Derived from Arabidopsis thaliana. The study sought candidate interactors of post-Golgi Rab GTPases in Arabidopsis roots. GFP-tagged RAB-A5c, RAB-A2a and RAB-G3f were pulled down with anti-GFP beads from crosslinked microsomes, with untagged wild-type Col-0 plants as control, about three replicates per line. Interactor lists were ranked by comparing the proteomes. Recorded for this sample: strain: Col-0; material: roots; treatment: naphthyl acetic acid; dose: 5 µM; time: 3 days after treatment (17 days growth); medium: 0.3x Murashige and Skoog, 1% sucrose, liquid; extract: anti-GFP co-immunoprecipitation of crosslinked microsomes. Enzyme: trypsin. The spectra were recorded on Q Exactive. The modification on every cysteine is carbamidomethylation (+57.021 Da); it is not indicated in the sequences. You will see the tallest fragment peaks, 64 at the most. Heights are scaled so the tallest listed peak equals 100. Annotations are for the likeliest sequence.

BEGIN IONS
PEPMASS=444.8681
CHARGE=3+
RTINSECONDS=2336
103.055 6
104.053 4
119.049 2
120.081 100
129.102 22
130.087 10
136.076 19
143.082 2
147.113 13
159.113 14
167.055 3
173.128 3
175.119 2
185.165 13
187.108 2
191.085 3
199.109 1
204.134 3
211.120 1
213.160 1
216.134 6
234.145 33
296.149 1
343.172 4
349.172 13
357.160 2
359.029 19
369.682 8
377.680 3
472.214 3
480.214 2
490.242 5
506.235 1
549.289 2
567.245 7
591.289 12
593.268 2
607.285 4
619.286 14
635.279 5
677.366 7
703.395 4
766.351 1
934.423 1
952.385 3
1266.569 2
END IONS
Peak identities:
  147.11 y1 +K
  234.15 y2 +S
  349.17 y3 +D
  480.21 y4 +M
  567.25 y5 +S
  593.27 y10(2+)
  490.24 b4
  619.29 b5 +E
  766.35 b6 +F
  129.10 y1-H2O
  130.09 y1-NH3
  216.13 y2-H2O
  591.29 a5
  343.17 ARD internal
  472.21 ARDE internal
  104.05 imm M
  120.08 imm F
Possible peptides:
1. FARDEFSMDSK (99%)
Elemental formula: C57H85N15O20S
Theoretical neutral mass: 1331.5816 Da
Cleavages seen: 8 of 10
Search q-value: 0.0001
Precursor neutral mass: 1331.582 Da
Residues whose order the peaks leave open: A2-D4